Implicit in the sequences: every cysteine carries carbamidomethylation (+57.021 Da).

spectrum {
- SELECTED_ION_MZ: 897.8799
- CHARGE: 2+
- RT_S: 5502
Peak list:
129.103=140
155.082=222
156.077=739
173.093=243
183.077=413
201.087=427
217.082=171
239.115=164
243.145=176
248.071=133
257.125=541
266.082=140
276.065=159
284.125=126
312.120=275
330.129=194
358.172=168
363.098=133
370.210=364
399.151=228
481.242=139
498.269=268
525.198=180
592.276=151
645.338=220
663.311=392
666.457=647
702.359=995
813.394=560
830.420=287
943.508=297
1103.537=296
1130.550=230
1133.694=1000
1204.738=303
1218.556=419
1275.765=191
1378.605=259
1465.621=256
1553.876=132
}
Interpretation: EAESCDCIQGFQLTH
Match confidence: low
Close rivals: EAESCDCLQGFQLTH [low]
Fragment annotation for the first candidate:
156.077: y1 +H
257.125: y2 +T
370.210: y3 +L
498.269: y4 +Q
645.338: y5 +F
702.359: y6 +G
830.420: y7 +Q
943.508: y8 +I
1103.537: y9 +C
1218.556: y10 +D
1378.605: y11 +C
1465.621: y12 +S
201.087: b2 +EA
330.129: b3 +E
239.115: y2-H2O
481.242: y4-NH3
813.394: y7-NH3
183.077: b2-H2O
312.120: b3-H2O
399.151: b4-H2O
173.093: a2
217.082: ES internal
248.071: SC internal
276.065: CD internal
363.098: SCD internal

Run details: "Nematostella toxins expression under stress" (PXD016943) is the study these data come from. The sample analysed here came from Nematostella vectensis. Sample details: material: whole polyps (3 females pooled); strain: North Carolina population; treatment: control (20 °C, normal conditions). The protease here was trypsin. Instrument = Q Exactive; fragmentation = HCD.